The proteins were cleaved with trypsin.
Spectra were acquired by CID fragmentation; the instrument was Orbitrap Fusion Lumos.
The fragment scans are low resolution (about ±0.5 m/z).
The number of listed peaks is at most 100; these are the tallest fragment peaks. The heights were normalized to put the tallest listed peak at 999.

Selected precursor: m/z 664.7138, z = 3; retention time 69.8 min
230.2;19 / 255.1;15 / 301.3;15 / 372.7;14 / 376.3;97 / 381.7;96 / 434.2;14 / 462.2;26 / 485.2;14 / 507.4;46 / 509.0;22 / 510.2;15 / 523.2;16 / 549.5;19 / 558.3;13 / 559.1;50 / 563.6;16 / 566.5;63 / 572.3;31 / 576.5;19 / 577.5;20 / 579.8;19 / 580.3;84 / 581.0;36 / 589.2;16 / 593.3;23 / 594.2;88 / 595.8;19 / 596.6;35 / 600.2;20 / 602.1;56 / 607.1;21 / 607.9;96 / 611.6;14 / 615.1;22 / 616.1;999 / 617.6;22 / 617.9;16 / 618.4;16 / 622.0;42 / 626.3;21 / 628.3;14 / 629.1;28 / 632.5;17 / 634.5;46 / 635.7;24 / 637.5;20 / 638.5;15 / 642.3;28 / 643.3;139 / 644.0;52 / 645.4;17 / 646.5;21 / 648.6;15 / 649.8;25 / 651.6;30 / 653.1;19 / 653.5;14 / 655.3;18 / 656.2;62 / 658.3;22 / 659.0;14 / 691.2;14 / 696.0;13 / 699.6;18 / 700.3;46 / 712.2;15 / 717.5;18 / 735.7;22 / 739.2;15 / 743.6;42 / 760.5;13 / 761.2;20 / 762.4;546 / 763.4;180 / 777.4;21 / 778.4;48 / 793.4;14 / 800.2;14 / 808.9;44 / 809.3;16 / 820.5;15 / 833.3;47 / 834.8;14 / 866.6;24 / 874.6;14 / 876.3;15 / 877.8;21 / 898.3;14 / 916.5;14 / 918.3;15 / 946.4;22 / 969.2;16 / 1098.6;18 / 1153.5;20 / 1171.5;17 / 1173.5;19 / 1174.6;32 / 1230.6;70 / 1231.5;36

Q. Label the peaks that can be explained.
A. 376.3 (y(1) +K[+229.1629]); 507.4 (y(2) +M); 594.2 (y(3) +S); 762.4 (y(5) +PA); 381.7 (y(5)^2); 833.3 (y(6) +A); 946.4 (y(7) +L); 559.1 (y(9)^2 +VA); 634.5 (b(3) +M[+15.9949]EK[+229.1629]); 580.3 (b(8)^2); 1230.6 (b(9) +A); 743.6 (b(12)^2 +PAS); 808.9 (b(13)^2 +M); 1231.5 (b(9) M+1)

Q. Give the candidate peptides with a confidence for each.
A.
#1 M[+15.9949]EK[+229.1629]EIVALAPASMK[+229.1629] (99%)

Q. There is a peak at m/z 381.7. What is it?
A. You are looking at y(5)^2 at m/z 381.7, which corresponds to the last 5 residues (PASMK), charge 2+.

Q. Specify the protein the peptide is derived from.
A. Actin (C5HIF7), residues 236 to 249.

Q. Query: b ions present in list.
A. b3, b8, b9, b12 and b13.

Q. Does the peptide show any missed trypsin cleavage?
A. The chain stayed uncut after K3, which makes 1.